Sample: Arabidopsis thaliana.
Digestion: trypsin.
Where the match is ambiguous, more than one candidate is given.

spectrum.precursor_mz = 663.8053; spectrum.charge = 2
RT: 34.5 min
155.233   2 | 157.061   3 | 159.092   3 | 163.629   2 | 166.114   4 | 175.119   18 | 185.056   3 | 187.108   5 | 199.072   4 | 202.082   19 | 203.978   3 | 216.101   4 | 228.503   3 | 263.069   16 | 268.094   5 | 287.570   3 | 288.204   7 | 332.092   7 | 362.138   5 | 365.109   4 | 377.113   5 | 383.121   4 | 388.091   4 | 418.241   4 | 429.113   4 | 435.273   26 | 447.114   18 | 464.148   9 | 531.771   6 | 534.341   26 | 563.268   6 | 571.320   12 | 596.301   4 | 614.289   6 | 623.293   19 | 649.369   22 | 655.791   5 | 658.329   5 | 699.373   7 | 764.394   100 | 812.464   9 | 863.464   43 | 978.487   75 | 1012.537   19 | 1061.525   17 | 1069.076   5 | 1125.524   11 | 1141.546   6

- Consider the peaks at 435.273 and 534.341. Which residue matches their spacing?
  Observed difference: 99.068. Matching residue: valine (V). Residue mass: 99.068.

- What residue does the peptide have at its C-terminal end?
  R = arginine.

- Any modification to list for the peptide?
  Yes, the peptide is modified: oxidation on M3.

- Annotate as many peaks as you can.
  175.119 = y1; 288.204 = y2; 435.273 = y3; 534.341 = y4; 649.369 = y5; 764.394 = y6; 863.464 = y7; 978.487 = y8; 1125.524 = y9; 563.268 = y9++; 202.082 = b2; 464.148 = b4; 1061.525 = y9-CH4SO; 185.056 = b2-NH3; 332.092 = b3-NH3; 447.114 = b4-NH3; 263.069 = int(M(+15.99)D); 362.138 = int(M(+15.99)DV); 377.113 = int(NM(+15.99)D)

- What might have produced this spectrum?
  SNM(+15.99)DVDDVFLR
ID confidence: 99%
Alternatives: none close

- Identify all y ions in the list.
  y1, y2, y3, y4, y5, y6, y7, y8 and y9.

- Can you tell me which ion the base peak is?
  Peak m/z 764.394 -> y6: the last 6 residues (DDVFLR), charge 1+.